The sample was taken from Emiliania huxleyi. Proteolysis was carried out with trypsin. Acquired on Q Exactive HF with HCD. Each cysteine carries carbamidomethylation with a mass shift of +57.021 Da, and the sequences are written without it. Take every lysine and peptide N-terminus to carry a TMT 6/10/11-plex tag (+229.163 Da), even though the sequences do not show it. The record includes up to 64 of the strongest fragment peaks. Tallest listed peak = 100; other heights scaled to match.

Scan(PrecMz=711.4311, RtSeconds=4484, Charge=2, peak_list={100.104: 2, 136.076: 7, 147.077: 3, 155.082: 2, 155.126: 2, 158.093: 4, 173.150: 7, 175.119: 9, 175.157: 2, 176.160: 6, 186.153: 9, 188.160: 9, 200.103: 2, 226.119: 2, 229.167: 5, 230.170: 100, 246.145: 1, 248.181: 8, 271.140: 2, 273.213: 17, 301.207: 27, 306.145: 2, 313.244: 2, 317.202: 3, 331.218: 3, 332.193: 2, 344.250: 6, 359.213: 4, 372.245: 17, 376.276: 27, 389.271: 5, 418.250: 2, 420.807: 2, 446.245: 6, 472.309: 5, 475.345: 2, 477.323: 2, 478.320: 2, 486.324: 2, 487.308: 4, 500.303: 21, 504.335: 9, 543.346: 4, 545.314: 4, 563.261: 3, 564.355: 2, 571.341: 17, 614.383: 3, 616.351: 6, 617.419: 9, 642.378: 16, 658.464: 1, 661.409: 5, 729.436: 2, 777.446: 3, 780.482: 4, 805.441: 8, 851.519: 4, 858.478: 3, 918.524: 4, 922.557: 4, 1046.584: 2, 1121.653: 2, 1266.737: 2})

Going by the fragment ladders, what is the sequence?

The neutral mass is 1420.848 Da for the 2+ precursor at m/z 711.4311.

y ladder from the C-terminus, baseline water + proton = 19.018:
y1 376.276: +357.258 = K(+229.16)
y2 504.335: +128.059 = Q
y3 617.419: +113.084 = L/I
y4 780.482: +163.063 = Y
y5 851.519: +71.037 = A
y6 922.557: +71.038 = A
y8 1121.653: +199.096 = a gap that may be A + Q (this step gives no order)
Gap between the last y ion and the whole peptide (MH+): 300.20 = A with the terminal +229.16

b ladder as read from the N-terminus, with a proton (1.007) as the base:
b1 301.207: +300.200 = A with the terminal +229.16
b2 372.245: +71.038 = A
b3 500.303: +128.058 = Q
b4 571.341: +71.038 = A
b5 642.378: +71.037 = A
b6 805.441: +163.063 = Y
b7 918.524: +113.083 = L/I
b8 1046.584: +128.060 = Q
Remainder from the last b ion to MH+ minus water: 357.26 = K(+229.16)

For the matched peptide, AAQAAYLQK, the calculated mass is 1420.844 Da. The masses do not tell L from I, so that choice is not read from the ladders.

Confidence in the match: 99%
Peak assignments:
- 230.170: intact tag
- 301.207: b1+
- 376.276: y1+
- 500.303: b3+
- 273.213: a1+
- 372.245: b2+
- 571.341: b4+
- 642.378: b5+
- 504.335: y2+
- 617.419: y3+
- 805.441: b6+
- 136.076: imm. Y
- 344.250: a2+
- 472.309: a3+
- 487.308: y2-NH3+
- 918.524: b7+
- 851.519: y5+
- 780.482: y4+
- 922.557: y6+
- 543.346: a4+
- 777.446: a6+
- 614.383: a5+
- 486.324: y2-H2O+
- 200.103: internal AQ
- 1121.653: y8+
- 271.140: internal AQA
- 1046.584: b8+
- 306.145: internal AAY